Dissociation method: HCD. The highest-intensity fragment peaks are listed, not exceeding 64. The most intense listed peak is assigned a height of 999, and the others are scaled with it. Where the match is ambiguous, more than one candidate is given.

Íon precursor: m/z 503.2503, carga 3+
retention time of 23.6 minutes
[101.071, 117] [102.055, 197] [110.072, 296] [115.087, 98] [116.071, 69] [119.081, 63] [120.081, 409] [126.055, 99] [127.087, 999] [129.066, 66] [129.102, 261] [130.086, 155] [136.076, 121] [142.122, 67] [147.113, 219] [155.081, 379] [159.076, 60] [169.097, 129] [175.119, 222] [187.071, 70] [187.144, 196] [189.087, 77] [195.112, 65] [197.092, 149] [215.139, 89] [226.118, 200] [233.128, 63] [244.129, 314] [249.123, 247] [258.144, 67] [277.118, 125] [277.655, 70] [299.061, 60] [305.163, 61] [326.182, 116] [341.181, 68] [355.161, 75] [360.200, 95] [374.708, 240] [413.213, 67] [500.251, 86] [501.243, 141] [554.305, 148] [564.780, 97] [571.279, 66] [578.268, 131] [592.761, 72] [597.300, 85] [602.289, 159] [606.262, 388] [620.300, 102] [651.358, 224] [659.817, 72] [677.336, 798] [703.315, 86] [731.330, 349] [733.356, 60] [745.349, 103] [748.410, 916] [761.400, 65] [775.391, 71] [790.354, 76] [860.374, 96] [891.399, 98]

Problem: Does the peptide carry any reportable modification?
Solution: Yes, deamidation on Q5.

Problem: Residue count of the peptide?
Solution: The peptide is 15 residues long.

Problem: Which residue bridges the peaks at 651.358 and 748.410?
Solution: The gap comes to 97.052. The residue that fits is proline (P), residue mass 97.053.

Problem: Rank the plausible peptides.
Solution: GPPQQ(deam)GGHPPPPQGR (90%); or GPPQ(deam)QGGHPPPPQGR (5%)
The site of the modification is ambiguous.

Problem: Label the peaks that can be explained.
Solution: y1 (175.119) | y3 (360.200) | y5 (554.305) | y5²⁺ (277.655) | y6 (651.358) | y6²⁺ (326.182) | y7 (748.410) | y7²⁺ (374.708) | y11²⁺ (564.780) | y13²⁺ (677.336) | b2 (155.081) | y12-NH3²⁺ (620.300) | a2 (127.087) | internal Q(deam)G-CO (159.076) | internal Q(deam)G (187.071) | internal PP (195.112) | internal PQ (226.118) | internal PQQ(deam) (355.161) | internal PQQ(deam)GGH (606.262) | imm(Q) (101.071) | imm(H) (110.072)